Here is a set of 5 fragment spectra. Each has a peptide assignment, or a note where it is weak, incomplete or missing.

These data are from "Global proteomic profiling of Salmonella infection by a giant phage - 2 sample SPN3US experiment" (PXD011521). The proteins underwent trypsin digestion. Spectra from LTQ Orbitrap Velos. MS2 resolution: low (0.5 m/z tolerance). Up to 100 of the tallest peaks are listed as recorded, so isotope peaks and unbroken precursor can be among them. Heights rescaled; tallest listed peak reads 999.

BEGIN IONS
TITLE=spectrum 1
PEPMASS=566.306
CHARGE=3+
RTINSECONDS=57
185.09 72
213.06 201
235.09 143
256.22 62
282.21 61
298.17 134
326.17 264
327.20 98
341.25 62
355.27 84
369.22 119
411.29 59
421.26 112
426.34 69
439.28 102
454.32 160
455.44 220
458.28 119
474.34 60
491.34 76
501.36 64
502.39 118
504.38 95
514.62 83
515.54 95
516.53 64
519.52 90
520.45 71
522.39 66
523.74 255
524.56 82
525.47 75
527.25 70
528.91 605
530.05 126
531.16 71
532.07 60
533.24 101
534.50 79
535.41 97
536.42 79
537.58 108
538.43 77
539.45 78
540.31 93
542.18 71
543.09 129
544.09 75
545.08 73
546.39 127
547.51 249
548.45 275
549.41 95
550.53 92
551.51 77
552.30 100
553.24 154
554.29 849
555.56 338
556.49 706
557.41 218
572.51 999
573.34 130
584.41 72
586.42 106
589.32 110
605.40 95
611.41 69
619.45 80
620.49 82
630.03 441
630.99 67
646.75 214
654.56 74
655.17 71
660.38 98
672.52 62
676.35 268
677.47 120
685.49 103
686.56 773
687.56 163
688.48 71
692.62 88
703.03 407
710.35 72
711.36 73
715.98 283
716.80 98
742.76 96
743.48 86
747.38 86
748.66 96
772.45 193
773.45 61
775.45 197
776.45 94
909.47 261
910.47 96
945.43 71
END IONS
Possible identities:
1) [Delta:H(2)C(2)]-EGLIDPHHSVQIGIR: good, 85%
Share of listed intensity explained: 42%
Ions assigned:
572.51: y10^2+
554.29: b5
686.56: y12^2+
556.49: b10^2+
630.03: y11^2+
326.17: b3
909.47: y8
523.74: y9^2+
455.44: y8^2+
213.06: b2
772.45: y7
454.32: b8-H2O^2+
298.17: a3
458.28: y4
421.26: b4-H2O
586.42: y5
685.49: y6
439.28: b4
910.47: y8 iso1
620.49: b11^2+
185.09: a2
773.45: y7 iso1
411.29: a4

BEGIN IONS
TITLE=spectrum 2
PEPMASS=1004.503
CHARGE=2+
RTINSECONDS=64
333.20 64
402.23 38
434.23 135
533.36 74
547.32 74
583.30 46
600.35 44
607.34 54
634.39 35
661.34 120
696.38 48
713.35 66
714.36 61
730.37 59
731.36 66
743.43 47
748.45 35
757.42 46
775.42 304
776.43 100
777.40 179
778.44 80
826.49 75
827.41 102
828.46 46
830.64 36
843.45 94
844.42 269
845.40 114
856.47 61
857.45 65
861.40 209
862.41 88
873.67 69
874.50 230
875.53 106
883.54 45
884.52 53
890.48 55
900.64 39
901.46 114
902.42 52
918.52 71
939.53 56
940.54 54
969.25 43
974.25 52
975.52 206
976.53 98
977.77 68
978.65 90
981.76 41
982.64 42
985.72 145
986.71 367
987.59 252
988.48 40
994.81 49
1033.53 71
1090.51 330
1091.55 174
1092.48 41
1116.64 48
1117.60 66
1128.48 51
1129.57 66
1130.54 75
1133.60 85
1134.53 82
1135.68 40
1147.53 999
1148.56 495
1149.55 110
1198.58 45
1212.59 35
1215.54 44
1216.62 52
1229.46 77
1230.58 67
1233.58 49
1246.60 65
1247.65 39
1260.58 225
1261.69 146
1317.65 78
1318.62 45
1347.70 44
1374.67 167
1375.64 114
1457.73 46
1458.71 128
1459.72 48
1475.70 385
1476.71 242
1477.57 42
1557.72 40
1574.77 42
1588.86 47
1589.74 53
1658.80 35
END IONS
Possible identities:
1) FNSAITNLGN[Deamidated]TVNNLTSAR: firm, 99%
Share of listed intensity explained: 69%
Ions assigned:
1147.53: y11
1148.56: y11 iso1
1475.70: y14
1090.51: y10
775.42: y7
844.42: b8-NH3
1476.71: y14 iso1
874.50: y8
1260.58: y12
861.40: b8
975.52: y9
1091.55: y10 iso1
1374.67: y13
1261.69: y12 iso1
434.23: y4
1458.71: y14-NH3
661.34: y6
901.46: b9-NH3
845.40: b8-NH3 iso1
1375.64: y13 iso1
875.53: y8 iso1
776.43: y7 iso1
976.53: y9 iso1
843.45: b8-H2O
862.41: b8 iso1
1134.53: b11
1130.54: y11-NH3
533.36: b5
547.32: y5
1033.53: b10
918.52: b9
1129.57: y11-H2O
731.36: b7-NH3
857.45: y8-NH3
333.20: y3
856.47: y8-H2O
730.37: b7-H2O
890.48: a9
1589.74: y15 iso1
1216.62: b12-NH3
902.42: b9-NH3 iso1
1233.58: b12
1459.72: y14-NH3 iso1
1588.86: y15
757.42: y7-H2O
1457.73: y14-H2O
1215.54: b12-H2O
1347.70: b13
1574.77: b15
1135.68: b11 iso1
1557.72: b15-NH3
402.23: b4-H2O
1658.80: b16-NH3
634.39: b6
748.45: b7

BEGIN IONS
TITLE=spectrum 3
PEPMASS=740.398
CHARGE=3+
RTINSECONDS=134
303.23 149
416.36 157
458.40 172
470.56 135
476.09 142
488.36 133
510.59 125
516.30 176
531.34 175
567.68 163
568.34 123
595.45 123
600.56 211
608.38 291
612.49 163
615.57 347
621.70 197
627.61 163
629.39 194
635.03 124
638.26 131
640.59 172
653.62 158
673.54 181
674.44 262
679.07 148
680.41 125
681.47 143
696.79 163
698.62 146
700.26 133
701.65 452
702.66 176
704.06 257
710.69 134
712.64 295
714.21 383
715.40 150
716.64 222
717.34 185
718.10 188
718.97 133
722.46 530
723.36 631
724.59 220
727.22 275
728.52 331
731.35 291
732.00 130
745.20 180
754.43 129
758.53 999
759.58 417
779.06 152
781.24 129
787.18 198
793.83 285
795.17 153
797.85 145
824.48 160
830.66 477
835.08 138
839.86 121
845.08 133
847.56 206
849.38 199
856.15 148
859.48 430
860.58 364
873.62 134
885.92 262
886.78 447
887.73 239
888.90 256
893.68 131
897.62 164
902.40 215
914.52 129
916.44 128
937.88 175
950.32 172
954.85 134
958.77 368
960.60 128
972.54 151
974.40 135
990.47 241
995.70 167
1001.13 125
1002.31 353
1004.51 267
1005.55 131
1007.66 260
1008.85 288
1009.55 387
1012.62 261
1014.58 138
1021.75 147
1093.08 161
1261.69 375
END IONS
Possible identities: unassigned

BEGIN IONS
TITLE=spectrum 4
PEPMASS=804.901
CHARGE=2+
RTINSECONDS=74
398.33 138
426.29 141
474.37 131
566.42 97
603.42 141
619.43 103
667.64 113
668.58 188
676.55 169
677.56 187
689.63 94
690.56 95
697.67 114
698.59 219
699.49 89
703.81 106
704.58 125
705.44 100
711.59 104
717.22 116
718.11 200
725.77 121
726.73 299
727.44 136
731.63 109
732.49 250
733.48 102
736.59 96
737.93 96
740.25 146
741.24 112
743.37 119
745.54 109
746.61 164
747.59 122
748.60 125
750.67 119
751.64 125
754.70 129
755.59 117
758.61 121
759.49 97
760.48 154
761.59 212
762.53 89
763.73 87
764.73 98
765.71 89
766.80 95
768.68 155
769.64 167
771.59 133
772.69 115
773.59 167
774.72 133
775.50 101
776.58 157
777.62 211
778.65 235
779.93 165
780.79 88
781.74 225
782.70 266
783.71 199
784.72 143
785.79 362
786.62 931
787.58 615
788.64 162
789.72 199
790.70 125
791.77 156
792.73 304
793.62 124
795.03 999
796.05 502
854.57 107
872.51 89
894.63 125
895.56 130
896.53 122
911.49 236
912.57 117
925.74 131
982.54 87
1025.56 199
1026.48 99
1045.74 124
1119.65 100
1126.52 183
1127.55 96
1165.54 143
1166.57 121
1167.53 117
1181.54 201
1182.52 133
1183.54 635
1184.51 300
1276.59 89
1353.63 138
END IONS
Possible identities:
1) VGVGLGTNYEEW[Oxidation]LR: fair, 65%
Ions assigned:
1183.54: y9
1184.51: y9 iso1
911.49: y6
1025.56: y7
677.56: y11^2+
1126.52: y8
1165.54: y9-H2O
426.29: b5
398.33: a5
1353.63: y11
912.57: y6 iso1
619.43: y4
1119.65: b11
1026.48: y7 iso1
566.42: b7-H2O
1127.55: y8 iso1

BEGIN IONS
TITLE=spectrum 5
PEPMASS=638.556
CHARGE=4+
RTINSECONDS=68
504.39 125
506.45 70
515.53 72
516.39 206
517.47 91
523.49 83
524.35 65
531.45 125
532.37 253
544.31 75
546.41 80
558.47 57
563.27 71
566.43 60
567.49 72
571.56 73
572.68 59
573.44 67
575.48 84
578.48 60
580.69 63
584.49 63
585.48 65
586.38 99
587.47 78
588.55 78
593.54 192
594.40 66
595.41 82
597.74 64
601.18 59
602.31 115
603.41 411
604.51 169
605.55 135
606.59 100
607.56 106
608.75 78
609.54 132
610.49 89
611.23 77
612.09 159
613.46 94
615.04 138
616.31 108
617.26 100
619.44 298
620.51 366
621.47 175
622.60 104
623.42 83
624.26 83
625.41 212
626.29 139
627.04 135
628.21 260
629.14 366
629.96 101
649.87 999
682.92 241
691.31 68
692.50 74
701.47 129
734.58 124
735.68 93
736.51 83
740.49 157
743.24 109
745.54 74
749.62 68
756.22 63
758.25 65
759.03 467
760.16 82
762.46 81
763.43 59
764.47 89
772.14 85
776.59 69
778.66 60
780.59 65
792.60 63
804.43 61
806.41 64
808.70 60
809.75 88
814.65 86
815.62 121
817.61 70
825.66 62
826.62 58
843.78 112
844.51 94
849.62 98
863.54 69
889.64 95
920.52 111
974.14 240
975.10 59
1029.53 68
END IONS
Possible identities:
1) LYNIVPYGIDESGKIDYDEM[Oxidation]AK isolated at M+2: firm, 99%
Share of listed intensity explained: 26%
Ions assigned:
649.87: y17^3+
759.03: y13^2+
603.41: b5
682.92: b12^2+ or y18^3+
974.14: y17^2+
604.51: b5 iso1
701.47: y12^2+
504.39: b4
815.62: y14^2+
920.52: b8
889.64: b16^2+
863.54: b7